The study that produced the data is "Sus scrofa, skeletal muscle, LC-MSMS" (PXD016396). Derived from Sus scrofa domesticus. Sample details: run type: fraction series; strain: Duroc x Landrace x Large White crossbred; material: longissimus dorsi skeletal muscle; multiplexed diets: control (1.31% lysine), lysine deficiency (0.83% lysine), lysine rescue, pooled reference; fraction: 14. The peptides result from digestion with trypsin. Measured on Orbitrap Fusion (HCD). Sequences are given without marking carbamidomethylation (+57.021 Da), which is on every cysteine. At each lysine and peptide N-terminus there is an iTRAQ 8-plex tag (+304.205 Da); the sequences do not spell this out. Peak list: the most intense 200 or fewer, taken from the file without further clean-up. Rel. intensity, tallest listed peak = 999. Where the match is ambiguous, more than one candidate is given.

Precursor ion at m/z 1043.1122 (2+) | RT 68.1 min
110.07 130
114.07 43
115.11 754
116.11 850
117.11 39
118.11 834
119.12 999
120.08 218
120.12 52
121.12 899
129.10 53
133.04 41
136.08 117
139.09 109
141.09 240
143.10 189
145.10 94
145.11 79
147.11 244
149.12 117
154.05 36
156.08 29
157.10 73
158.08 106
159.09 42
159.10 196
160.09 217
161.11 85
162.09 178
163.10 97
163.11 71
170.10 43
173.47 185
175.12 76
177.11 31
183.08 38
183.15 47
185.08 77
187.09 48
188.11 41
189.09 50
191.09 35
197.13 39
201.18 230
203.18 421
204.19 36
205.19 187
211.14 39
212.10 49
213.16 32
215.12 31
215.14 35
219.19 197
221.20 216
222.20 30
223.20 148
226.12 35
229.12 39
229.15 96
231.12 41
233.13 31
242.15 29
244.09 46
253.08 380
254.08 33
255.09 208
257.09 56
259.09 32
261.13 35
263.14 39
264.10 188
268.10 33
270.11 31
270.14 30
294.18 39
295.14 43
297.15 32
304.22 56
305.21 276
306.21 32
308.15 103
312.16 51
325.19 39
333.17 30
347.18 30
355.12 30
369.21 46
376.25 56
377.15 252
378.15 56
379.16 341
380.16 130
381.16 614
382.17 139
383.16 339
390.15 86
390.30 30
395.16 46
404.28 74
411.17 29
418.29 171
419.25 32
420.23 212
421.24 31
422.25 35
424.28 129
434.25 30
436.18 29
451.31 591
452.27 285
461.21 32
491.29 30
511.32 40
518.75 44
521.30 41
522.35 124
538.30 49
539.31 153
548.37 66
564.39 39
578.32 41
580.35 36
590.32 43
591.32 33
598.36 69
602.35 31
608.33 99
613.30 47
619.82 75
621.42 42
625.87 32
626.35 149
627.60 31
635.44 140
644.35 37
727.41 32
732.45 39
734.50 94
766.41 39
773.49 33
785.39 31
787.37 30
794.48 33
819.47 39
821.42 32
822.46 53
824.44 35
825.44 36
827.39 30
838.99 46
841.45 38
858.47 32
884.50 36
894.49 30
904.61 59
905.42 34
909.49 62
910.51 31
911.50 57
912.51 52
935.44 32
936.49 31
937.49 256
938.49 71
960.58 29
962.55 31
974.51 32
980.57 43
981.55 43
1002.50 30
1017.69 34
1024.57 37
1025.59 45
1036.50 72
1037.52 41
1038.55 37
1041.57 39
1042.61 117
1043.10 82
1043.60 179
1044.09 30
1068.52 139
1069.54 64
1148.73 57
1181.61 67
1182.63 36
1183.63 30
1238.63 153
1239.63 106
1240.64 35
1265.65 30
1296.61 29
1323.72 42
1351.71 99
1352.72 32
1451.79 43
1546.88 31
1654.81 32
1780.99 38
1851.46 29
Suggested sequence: FSSPVDMLGIVLAK, confident, 99%
Mods: only the fixed ones; Molecular formula: C82[13C]14H161N21[15N]2O25S; Calculated mass: 2084.2165 Da; Error: -3.2 ppm; Share of listed intensity explained: 37%; Bonds covered: 12 of 13; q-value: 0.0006; Observed mass: 2084.210 Da
Peak assignments: 119.12 (reporter ion) | 121.12 (reporter ion) | 116.11 (reporter ion) | 118.11 (reporter ion) | 115.11 (reporter ion) | 451.31 (y1) | 452.27 (b1) | 937.49 (b6) | 539.31 (b2) | 1238.63 (b9) | 626.35 (b3) | 635.44 (y3) | 1068.52 (b7) | 424.28 (a1) | 522.35 (y2) | 1239.63 (b9+i) | 1351.71 (b10) | 608.33 (b3-18) | 734.50 (y4) | 938.49 (b6+i) | 1181.61 (b8) | 909.49 (a6) | 904.61 (y6) | 1148.73 (y8) | 822.46 (b5) | 120.12 (reporter ion) | 1323.72 (a10) | 521.30 (b2-18) | 511.32 (a2) | 117.11 (reporter ion) | 1240.64 (b9+2i) | 1017.69 (y7) | 1352.72 (b10+i) | 1546.88 (y12)